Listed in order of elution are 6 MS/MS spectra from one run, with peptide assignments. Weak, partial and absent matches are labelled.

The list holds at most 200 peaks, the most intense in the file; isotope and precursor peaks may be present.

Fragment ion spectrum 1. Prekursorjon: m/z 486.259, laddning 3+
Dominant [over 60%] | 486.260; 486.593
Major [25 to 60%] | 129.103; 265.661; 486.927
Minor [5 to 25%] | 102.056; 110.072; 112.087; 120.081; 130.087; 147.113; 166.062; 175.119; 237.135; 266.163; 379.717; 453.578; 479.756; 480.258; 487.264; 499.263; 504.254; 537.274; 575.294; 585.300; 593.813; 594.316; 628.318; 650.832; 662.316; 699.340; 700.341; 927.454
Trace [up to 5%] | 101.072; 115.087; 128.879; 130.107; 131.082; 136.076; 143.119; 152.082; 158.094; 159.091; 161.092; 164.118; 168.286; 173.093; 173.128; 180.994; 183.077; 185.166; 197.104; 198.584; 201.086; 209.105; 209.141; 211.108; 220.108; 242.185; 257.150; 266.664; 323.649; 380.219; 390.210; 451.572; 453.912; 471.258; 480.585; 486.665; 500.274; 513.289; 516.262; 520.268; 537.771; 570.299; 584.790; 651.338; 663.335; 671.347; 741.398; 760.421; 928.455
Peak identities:
  101.07 Q immonium
  102.06 E immonium
  112.09 R-17 immonium
  158.09 y1-17
  173.09 internal AE-28
  175.12 y1
  183.08 internal AE-18
  201.09 internal AE
  257.15 y4-17^2
  265.66 y4^2
  266.16 y4^2 iso1
  266.66 y4^2 iso2
  379.72 y6^2
  380.22 y6^2 iso1
  479.76 y8^2
  480.26 y8^2 iso1
  480.59 precursor-17^3
  486.26 precursor^3
  486.59 precursor^3 iso1
  486.93 precursor^3 iso2
  487.26 precursor^3 iso3
  499.26 b4
  513.29 y4-17
  537.27 y9^2
  537.77 y9^2 iso1
  570.30 b5
  585.30 y10-17^2
  593.81 y10^2
  594.32 y10^2 iso1
  628.32 y5-17
  671.35 a6
  699.34 b6
  700.34 b6 iso1
  741.40 y6-17
  927.45 b8
  928.46 b8 iso1
Possible peptides:
1. [Carbamidomethyl]-GRLDAELDAQRR: 65%

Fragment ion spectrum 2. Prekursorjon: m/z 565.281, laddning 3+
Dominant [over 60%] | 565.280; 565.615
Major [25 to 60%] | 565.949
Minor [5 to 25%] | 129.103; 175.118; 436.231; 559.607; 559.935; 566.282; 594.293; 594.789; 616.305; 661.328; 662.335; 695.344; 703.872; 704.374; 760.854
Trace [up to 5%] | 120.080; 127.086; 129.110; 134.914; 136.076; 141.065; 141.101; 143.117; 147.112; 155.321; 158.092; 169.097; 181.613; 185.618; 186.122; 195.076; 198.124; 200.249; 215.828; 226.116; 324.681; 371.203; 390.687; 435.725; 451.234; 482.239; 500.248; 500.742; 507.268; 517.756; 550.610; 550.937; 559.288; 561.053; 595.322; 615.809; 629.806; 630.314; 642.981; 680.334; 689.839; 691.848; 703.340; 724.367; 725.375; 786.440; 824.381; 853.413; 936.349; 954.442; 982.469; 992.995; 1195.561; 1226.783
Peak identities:
  120.08 F immonium
  158.09 y1-17
  175.12 y1
  185.62 b2^2
  371.20 b5^2
  435.73 b6^2
  436.23 y3
  500.25 b7^2
  507.27 y4
  559.61 precursor-17^3
  565.28 precursor^3
  565.62 precursor^3 iso1
  565.95 precursor^3 iso2
  566.28 precursor^3 iso3
  594.29 y5
  629.81 b10^2
  695.34 y6
  703.34 b11^2
  724.37 b5-17
  725.38 b5-17 iso1
  824.38 y7
  853.41 b6-17
  982.47 b7-17
  1195.56 y10
Possible peptides:
1. [Carbamidomethyl]-RRELEEETSAFNR: 65%

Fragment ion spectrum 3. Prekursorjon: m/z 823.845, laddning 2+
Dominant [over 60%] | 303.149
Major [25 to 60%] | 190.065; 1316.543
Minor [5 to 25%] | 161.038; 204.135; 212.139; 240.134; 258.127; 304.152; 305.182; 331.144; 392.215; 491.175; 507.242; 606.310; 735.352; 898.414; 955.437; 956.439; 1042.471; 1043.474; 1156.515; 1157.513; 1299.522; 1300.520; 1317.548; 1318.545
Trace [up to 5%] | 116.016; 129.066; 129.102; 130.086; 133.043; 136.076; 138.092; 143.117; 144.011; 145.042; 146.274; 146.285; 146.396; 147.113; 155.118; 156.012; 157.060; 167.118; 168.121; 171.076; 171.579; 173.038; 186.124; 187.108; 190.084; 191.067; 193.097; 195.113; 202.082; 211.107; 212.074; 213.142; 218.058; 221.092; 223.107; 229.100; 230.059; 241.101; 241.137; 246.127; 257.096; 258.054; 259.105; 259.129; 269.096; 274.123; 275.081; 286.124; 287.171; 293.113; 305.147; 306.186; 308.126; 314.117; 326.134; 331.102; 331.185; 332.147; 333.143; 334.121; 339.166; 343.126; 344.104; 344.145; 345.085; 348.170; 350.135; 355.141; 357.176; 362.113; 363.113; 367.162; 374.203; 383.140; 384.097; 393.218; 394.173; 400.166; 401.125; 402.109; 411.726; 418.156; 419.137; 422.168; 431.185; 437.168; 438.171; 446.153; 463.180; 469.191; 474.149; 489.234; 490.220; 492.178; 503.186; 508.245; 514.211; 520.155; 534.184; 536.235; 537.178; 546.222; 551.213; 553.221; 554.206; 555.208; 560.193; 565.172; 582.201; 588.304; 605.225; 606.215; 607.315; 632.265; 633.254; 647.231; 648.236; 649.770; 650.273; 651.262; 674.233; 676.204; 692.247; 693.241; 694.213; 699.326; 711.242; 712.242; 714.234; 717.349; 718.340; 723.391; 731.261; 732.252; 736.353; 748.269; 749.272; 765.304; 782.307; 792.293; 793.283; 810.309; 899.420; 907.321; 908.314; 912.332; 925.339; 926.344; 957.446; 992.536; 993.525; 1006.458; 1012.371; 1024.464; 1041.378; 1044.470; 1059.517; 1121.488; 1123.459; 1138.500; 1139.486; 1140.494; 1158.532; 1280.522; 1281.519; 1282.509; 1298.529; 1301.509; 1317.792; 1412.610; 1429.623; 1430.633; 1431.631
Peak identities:
  129.10 y1-18
  130.09 y1-17
  133.04 C(cam) immonium
  136.08 Y immonium
  147.11 y1
  186.12 y2-18
  187.11 y2-17
  190.07 a1
  191.07 a1 iso1
  193.10 internal GY-28
  202.08 internal NS
  204.14 y2
  218.06 b1
  221.09 internal GY
  246.13 internal IC[Carbamidomethyl]-28
  259.11 internal NSG
  274.12 internal IC[Carbamidomethyl]
  275.08 internal C[Carbamidomethyl]N
  287.17 y3-18
  293.11 internal YE
  303.15 a2
  304.15 a2 iso1
  305.18 y3
  306.19 y3 iso1
  308.13 internal SGY
  326.13 internal EVD-18
  331.14 b2
  332.15 b2 iso1
  344.10 internal C[Carbamidomethyl]NS-18
  344.15 internal EVD
  350.14 internal GYE
  362.11 internal C[Carbamidomethyl]NS
  363.11 internal C[Carbamidomethyl]NS iso1
  374.20 y4-18
  392.22 y4
  393.22 y4 iso1
  419.14 internal C[Carbamidomethyl]NSG
  422.17 internal NSGY
  437.17 internal SGYE
  438.17 internal SGYE iso1
  463.18 a3
  489.23 y5-18
  490.22 y5-17
  491.18 b3
  492.18 b3 iso1
  507.24 y5
  508.25 y5 iso1
  588.30 y6-18
  606.31 y6
  607.32 y6 iso1
  649.77 y12-18^2
  650.27 y12-18^2 iso1
  674.23 b5-18
  692.25 b5
  717.35 y7-18
  731.26 b6-18
  735.35 y7
  736.35 y7 iso1
  749.27 b6
  898.41 y8
  899.42 y8 iso1
  912.33 b7
  955.44 y9
  956.44 y9 iso1
  957.45 y9 iso2
  1024.46 y10-18
  1041.38 b8
  1042.47 y10
  1043.47 y10 iso1
  1044.47 y10 iso2
  1138.50 y11-18
  1139.49 y11-17
  1140.49 y11-17 iso1
  1156.52 y11
  1157.51 y11 iso1
  1298.53 y12-18
  1299.52 y12-17
  1300.52 y12-17 iso1
  1316.54 y12
  1317.55 y12 iso1
  1318.55 y12 iso2
  1412.61 y13-17
  1429.62 y13
  1430.63 y13 iso1
  1431.63 y13 iso2
Possible peptides:
1. [Carbamidomethyl]-C[Carbamidomethyl]IC[Carbamidomethyl]NSGYEVDSTGK: 65%

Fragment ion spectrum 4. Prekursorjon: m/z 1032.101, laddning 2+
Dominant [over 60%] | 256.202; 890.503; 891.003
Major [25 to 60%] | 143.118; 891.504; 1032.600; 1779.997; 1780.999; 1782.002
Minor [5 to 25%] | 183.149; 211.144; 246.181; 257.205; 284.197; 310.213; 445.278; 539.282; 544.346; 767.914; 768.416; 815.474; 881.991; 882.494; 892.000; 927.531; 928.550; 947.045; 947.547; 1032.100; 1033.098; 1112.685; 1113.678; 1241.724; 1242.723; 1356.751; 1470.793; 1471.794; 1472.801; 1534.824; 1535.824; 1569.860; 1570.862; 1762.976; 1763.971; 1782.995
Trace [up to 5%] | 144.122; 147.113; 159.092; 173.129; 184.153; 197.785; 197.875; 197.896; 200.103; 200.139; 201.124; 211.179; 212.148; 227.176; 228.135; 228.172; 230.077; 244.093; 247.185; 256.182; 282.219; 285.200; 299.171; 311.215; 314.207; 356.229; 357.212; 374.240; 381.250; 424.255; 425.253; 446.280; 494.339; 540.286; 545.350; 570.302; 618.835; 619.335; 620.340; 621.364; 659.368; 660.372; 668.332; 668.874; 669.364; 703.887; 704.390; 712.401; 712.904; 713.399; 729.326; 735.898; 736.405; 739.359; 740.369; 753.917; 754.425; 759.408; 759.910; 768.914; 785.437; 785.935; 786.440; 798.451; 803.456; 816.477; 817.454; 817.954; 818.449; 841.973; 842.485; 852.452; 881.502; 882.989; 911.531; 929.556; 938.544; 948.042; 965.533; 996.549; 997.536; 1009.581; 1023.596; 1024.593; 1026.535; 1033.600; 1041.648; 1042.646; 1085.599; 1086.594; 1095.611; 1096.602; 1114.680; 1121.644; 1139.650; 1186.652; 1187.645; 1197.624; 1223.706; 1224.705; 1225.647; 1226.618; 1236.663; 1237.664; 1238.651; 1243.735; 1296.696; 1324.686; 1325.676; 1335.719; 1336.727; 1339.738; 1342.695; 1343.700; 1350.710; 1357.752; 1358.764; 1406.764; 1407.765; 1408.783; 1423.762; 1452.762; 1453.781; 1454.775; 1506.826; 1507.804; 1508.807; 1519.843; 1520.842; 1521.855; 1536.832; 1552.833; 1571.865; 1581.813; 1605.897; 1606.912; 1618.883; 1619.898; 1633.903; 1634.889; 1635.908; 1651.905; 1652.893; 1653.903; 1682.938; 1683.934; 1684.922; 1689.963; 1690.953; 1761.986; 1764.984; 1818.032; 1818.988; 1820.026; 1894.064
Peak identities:
  143.12 a1
  144.12 a1 iso1
  147.11 y1
  183.15 internal LP-28
  184.15 internal LP-28 iso1
  200.10 internal AQ
  200.14 internal QV-28
  211.14 internal LP
  212.15 internal LP iso1
  227.18 internal LI
  228.14 internal QV
  228.17 y2-18
  230.08 internal ND
  246.18 y2
  247.19 y2 iso1
  256.20 a2
  257.21 a2 iso1
  284.20 b2
  285.20 b2 iso1
  299.17 internal VAQ
  310.21 internal PLV
  311.22 internal PLV iso1
  356.23 y3-18
  357.21 y3-17
  374.24 y3
  381.25 b3
  424.26 internal PLVN
  445.28 y4
  446.28 y4 iso1
  494.34 b4
  539.28 internal PLVND
  540.29 internal PLVND iso1
  544.35 y5
  545.35 y5 iso1
  621.36 y11^2
  659.37 y6
  660.37 y6 iso1
  735.90 y13^2
  736.41 y13^2 iso1
  785.44 y14^2
  785.94 y14^2 iso1
  786.44 y14^2 iso2
  798.45 y7-17
  815.47 y7
  816.48 y7 iso1
  841.97 y15^2
  881.50 y16-18^2
  881.99 y16-17^2
  882.49 y16-17^2 iso1
  882.99 y16-17^2 iso2
  890.50 y16^2
  891.00 y16^2 iso1
  891.50 y16^2 iso2
  892.00 y16^2 iso3
  911.53 y8-17
  928.55 y8
  929.56 y8 iso1
  947.05 y17^2
  947.55 y17^2 iso1
  948.04 y17^2 iso2
  1032.10 precursor^2
  1032.60 precursor^2 iso1
  1033.10 precursor^2 iso2
  1033.60 precursor^2 iso3
  1041.65 y9
  1042.65 y9 iso1
  1112.69 y10
  1113.68 y10 iso1
  1114.68 y10 iso2
  1223.71 y11-18
  1224.71 y11-17
  1241.72 y11
  1242.72 y11 iso1
  1243.74 y11 iso2
  1356.75 y12
  1357.75 y12 iso1
  1358.76 y12 iso2
  1470.79 y13
  1471.79 y13 iso1
  1472.80 y13 iso2
  1519.84 b13
  1520.84 b13 iso1
  1521.86 b13 iso2
  1552.83 y14-17
  1569.86 y14
  1570.86 y14 iso1
  1571.87 y14 iso2
  1682.94 y15
  1683.93 y15 iso1
  1689.96 b15
  1690.95 b15 iso1
  1761.99 y16-18
  1762.98 y16-17
  1763.97 y16-17 iso1
  1764.98 y16-17 iso2
  1780.00 y16
  1781.00 y16 iso1
  1782.00 y16 iso2
  1783.00 y16 iso3
Possible peptides:
1. [Carbamidomethyl]-LLPLVNDEALIRDVAQVK: 90%

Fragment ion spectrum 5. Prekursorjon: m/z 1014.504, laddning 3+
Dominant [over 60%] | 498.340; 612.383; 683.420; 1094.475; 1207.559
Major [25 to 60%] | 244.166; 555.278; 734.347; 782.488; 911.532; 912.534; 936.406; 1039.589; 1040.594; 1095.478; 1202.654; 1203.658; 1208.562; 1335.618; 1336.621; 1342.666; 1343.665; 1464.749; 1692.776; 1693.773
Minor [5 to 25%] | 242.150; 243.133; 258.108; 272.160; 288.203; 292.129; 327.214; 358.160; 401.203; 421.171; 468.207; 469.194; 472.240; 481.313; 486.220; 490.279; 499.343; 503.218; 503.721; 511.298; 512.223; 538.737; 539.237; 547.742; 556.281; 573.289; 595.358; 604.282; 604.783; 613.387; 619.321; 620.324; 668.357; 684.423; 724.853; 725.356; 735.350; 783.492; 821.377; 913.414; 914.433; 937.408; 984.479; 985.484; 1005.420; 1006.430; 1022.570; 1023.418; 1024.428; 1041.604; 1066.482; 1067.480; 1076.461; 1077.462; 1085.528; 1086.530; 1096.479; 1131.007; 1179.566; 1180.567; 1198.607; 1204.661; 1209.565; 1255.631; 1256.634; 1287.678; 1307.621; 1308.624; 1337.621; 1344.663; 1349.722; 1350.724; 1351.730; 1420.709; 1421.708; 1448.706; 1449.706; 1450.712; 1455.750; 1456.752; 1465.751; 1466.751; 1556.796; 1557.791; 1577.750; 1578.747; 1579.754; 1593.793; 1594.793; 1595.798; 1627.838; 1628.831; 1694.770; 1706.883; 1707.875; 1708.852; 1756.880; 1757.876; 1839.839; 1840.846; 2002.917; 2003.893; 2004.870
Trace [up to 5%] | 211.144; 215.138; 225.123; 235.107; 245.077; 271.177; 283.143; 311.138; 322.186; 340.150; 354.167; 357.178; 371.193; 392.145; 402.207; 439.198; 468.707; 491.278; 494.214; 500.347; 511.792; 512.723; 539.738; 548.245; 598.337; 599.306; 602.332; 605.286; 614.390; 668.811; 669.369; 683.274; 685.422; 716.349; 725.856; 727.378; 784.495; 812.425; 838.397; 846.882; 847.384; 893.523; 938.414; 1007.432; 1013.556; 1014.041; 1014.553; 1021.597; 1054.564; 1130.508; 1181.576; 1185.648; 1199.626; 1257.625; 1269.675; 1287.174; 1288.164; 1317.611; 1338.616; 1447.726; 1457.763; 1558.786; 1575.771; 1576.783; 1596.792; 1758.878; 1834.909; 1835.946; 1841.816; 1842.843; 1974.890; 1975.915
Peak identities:
  211.14 internal PL
  215.14 internal LE-28
  225.12 internal LE-18
  242.15 internal LQ
  243.13 internal LE
  245.08 internal ED
  258.11 internal QE
  271.18 y2-17
  272.16 internal SAL
  283.14 internal FY-28
  288.20 y2
  292.13 internal YQ
  311.14 internal FY
  327.21 b2
  340.15 internal LED-18
  357.18 internal QEV
  358.16 internal LED
  371.19 internal QLE
  392.15 internal EDF
  421.17 internal YQE
  439.20 internal FYQ
  481.31 y4-17
  486.22 internal QLED
  490.28 b3
  491.28 b3 iso1
  498.34 y4
  499.34 y4 iso1
  500.35 y4 iso2
  503.22 b8-18^2
  503.72 b8-18^2 iso1
  511.30 y9-18^2
  512.22 b8^2
  512.72 b8^2 iso1
  538.74 b9-18^2
  539.24 b9-18^2 iso1
  539.74 b9-18^2 iso2
  547.74 b9^2
  548.25 b9^2 iso1
  595.36 y5-17
  604.28 b10^2
  604.78 b10^2 iso1
  605.29 b10^2 iso2
  612.38 y5
  613.39 y5 iso1
  614.39 y5 iso2
  619.32 b4
  620.32 b4 iso1
  683.42 y6
  684.42 y6 iso1
  685.42 y6 iso2
  724.85 b12^2
  725.36 b12^2 iso1
  725.86 b12^2 iso2
  734.35 b5
  735.35 b5 iso1
  782.49 y7
  783.49 y7 iso1
  784.50 y7 iso2
  821.38 b6
  846.88 b14^2
  847.38 b14^2 iso1
  893.52 y8-18
  911.53 y8
  912.53 y8 iso1
  936.41 b7
  937.41 b7 iso1
  938.41 b7 iso2
  1005.42 b8-18
  1006.43 b8-18 iso1
  1007.43 b8-18 iso2
  1022.57 y9-17
  1039.59 y9
  1040.59 y9 iso1
  1041.60 y9 iso2
  1066.48 a9
  1067.48 a9 iso1
  1076.46 b9-18
  1077.46 b9-18 iso1
  1094.48 b9
  1095.48 b9 iso1
  1096.48 b9 iso2
  1130.51 b18^2
  1131.01 b18^2 iso1
  1179.57 a10
  1180.57 a10 iso1
  1181.58 a10 iso2
  1202.65 y10
  1203.66 y10 iso1
  1204.66 y10 iso2
  1207.56 b10
  1208.56 b10 iso1
  1209.57 b10 iso2
  1307.62 a11
  1308.62 a11 iso1
  1317.61 b11-18
  1335.62 b11
  1336.62 b11 iso1
  1337.62 b11 iso2
  1338.62 b11 iso3
  1349.72 y11
  1350.72 y11 iso1
  1351.73 y11 iso2
  1420.71 a12
  1421.71 a12 iso1
  1447.73 y12-17
  1448.71 b12
  1449.71 b12 iso1
  1450.71 b12 iso2
  1464.75 y12
  1465.75 y12 iso1
  1466.75 y12 iso2
  1575.77 y13-18
  1576.78 y13-18 iso1
  1577.75 b13
  1578.75 b13 iso1
  1579.75 b13 iso2
  1593.79 y13
  1594.79 y13 iso1
  1595.80 y13 iso2
  1596.79 y13 iso3
  1692.78 b14
  1693.77 b14 iso1
  1694.77 b14 iso2
  1706.88 y14
  1707.88 y14 iso1
  1839.84 b15
  1840.85 b15 iso1
  2002.92 b16
Possible peptides:
1. [Carbamidomethyl]-RIYEDSDSALQLEDFYQEVANPLLR: 30%

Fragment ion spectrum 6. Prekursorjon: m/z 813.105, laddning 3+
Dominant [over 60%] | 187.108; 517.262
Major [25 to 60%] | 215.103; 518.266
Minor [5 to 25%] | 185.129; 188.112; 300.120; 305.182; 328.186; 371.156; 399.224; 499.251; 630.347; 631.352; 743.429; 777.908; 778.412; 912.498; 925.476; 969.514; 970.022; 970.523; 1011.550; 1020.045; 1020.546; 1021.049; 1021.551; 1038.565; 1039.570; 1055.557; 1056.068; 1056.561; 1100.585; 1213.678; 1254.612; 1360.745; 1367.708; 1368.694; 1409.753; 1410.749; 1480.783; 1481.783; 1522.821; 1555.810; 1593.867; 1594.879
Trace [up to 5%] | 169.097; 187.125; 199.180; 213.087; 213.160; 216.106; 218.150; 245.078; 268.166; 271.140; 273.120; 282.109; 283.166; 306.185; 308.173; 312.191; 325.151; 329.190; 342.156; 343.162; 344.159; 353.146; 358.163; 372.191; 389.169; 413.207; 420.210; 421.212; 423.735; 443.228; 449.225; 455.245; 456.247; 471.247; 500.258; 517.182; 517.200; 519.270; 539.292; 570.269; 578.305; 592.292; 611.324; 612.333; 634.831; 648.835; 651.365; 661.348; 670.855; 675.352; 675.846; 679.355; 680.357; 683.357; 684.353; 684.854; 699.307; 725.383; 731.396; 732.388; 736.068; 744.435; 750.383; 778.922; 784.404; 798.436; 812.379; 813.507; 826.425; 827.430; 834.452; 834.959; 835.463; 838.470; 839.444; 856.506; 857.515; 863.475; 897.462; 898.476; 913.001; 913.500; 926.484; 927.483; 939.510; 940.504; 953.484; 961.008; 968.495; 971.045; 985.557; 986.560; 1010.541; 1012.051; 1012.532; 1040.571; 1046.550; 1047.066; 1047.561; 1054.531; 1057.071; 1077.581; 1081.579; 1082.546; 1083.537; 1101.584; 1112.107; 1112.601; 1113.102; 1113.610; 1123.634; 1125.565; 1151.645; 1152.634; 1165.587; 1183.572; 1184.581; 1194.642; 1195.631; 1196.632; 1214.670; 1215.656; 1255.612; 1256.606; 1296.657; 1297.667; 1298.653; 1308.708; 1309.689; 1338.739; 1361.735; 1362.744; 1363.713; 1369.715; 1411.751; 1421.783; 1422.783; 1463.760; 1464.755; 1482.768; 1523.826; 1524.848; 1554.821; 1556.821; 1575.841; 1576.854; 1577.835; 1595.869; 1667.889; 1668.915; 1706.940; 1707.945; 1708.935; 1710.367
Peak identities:
  185.13 internal LA
  187.11 a2
  188.11 a2 iso1
  213.09 internal PD
  213.16 internal VL
  215.10 b2
  216.11 b2 iso1
  218.15 y2
  245.08 internal DE
  271.14 internal NGV
  273.12 internal TNG
  282.11 internal PDS-18
  300.12 internal PDS
  305.18 y3
  306.19 y3 iso1
  308.17 internal IH[Carbamidomethyl]
  328.19 b3
  329.19 b3 iso1
  342.16 internal H[Carbamidomethyl]F
  344.16 internal ATNG
  358.16 internal IDE
  371.16 internal PDSA
  399.22 b4
  420.21 y4
  421.21 y4 iso1
  471.25 internal IDEL
  499.25 y5-18
  500.26 y5-18 iso1
  517.26 y5
  518.27 y5 iso1
  519.27 y5 iso2
  539.29 b10^2
  570.27 internal H[Carbamidomethyl]FID
  630.35 y6
  631.35 y6 iso1
  743.43 y7
  744.44 y7 iso1
  777.91 y13^2
  778.41 y13^2 iso1
  834.45 y14^2
  834.96 y14^2 iso1
  835.46 y14^2 iso2
  856.51 y8
  857.52 y8 iso1
  912.50 y16^2
  913.00 y16^2 iso1
  913.50 y16^2 iso2
  969.51 y17^2
  970.02 y17^2 iso1
  970.52 y17^2 iso2
  985.56 y9
  986.56 y9 iso1
  1020.05 y18^2
  1020.55 y18^2 iso1
  1021.05 y18^2 iso2
  1021.55 y18^2 iso3
  1046.55 y19-18^2
  1055.56 y19^2
  1056.07 y19^2 iso1
  1056.56 y19^2 iso2
  1057.07 y19^2 iso3
  1077.58 b10
  1100.59 y10
  1101.58 y10 iso1
  1112.11 y20^2
  1112.60 y20^2 iso1
  1113.10 y20^2 iso2
  1113.61 y20^2 iso3
  1152.63 y21-18^2
  1196.63 y11-17
  1213.68 y11
  1360.75 y12
  1554.82 y13
  1667.89 y14
Possible peptides:
1. DVLATNGVIH[Carbamidomethyl]FIDELLIPDSAK: 70%

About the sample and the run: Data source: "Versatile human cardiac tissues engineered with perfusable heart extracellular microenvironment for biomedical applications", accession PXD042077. Sample source (organism): Sus scrofa domesticus. Conditions of this sample: material: decellularized heart extracellular matrix hydrogel. Cleavage enzyme: trypsin. The instrument in this experiment was Q Exactive HF; ions were fragmented by HCD.